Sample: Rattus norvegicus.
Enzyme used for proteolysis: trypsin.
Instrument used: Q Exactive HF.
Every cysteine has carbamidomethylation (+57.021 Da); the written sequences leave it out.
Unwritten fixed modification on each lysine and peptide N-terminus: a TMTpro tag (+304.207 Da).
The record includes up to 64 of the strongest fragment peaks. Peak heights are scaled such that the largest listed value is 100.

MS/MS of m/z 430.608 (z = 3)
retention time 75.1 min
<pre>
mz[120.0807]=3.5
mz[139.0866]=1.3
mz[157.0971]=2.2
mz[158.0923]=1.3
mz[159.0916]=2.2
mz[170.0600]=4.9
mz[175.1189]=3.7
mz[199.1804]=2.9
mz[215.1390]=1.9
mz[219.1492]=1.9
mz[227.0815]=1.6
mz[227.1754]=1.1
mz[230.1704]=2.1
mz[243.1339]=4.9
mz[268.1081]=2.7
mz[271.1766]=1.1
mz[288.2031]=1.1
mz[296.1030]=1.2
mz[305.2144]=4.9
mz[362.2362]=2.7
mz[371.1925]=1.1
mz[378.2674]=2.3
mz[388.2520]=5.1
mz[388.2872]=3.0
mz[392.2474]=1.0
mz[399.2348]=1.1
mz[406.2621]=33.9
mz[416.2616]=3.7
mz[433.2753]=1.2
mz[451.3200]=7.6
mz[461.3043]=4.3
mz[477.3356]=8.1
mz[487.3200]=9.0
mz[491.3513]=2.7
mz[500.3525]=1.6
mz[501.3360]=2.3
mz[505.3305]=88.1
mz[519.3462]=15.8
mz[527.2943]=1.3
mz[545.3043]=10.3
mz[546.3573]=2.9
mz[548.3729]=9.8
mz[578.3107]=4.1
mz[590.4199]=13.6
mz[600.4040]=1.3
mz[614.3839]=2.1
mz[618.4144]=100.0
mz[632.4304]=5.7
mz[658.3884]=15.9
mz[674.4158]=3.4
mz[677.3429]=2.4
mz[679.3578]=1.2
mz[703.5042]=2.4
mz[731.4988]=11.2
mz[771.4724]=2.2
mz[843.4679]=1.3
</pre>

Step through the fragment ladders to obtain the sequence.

Given a precursor m/z of 430.608 and a charge of 3+, the neutral mass equals 1288.802 Da.

y series, read from the C-terminus, starting from water plus a proton (19.018):
y1 175.1189: +156.1011 = R
y2 288.2031: +113.0842 = L/I
y3 416.2616: +128.0585 = Q
y4 545.3043: +129.0427 = E
y5 658.3884: +113.0841 = L/I
y6 771.4724: +113.0840 = L/I
Subtract the last y ion from the whole peptide (MH+): 518.34 = perhaps L/I + T, after taking off the terminal +304.21 (order unknown)

b ions in order from the N-terminus, measured from a proton (1.007):
b1 406.2621: +405.2548 = T with the terminal +304.21
b2 519.3462: +113.0841 = L/I
b3 632.4304: +113.0842 = L/I

TIILEQLR is the matched peptide, and its calculated mass is 1288.804 Da. Caveat: nothing in these steps tells L from I.

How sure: 99%
Interpreted peaks: b1 = 406.2621; y5 = 658.3884; b2 = 519.3462; y4 = 545.3043; b3 = 632.4304; tag ion = 305.2144; y3 = 416.2616; y1 = 175.1189; a2 = 491.3513; a1 = 378.2674; b2-H2O = 501.3360; y6 = 771.4724; y4-H2O = 527.2943; y1-NH3 = 158.0923; y2 = 288.2031; y3-NH3 = 399.2348; int. LEQ = 371.1925; y2-NH3 = 271.1766